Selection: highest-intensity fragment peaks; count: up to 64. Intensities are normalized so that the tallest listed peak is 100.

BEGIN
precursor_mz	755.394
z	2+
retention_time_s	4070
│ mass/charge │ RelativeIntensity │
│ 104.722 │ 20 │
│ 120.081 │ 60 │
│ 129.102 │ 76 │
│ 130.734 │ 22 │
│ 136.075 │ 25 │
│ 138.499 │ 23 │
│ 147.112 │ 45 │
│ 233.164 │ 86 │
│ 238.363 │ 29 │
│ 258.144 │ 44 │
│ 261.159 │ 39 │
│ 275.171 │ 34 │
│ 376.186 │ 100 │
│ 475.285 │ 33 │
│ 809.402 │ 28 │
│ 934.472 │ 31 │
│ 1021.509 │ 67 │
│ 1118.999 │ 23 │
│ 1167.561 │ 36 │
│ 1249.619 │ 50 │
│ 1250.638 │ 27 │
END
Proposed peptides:
* FLDLSKDSESIQK, probability 99%
Chemical formula: C66H108N16O24; Theoretical neutral mass: 1508.7722 Da; Explained intensity: 74%; Backbone bonds with an ion: 7 of 12; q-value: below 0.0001; Taxon: Bacillus atrophaeus; Neutral mass: 1508.773 Da; Order taken from the database: F1-L2, K6-E9, S10-I11
Identified fragments:
120.081 → F immonium
129.102 → y1-H2O+
147.112 → y1+
233.164 → a2+
258.144 → y2-NH3+
261.159 → b2+
275.171 → y2+
376.186 → b3+
475.285 → y4+
934.472 → y8+
1021.509 → y9+
1249.619 → y11+

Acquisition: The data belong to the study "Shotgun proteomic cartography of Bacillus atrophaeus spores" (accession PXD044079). The sample under study is from Bacillus atrophaeus ATCC 9372. Spore proteins briefly migrated on SDS-PAGE, excised as a single band, trypsin digested, and analysed by LC-MS/MS on a Q Exactive HF. Sample details: strain: ATCC 9372; material: spores; extract: SDS-PAGE single band, trypsin digest. Peptides were generated by digestion with trypsin. What were the spectra measured on? Q Exactive HF.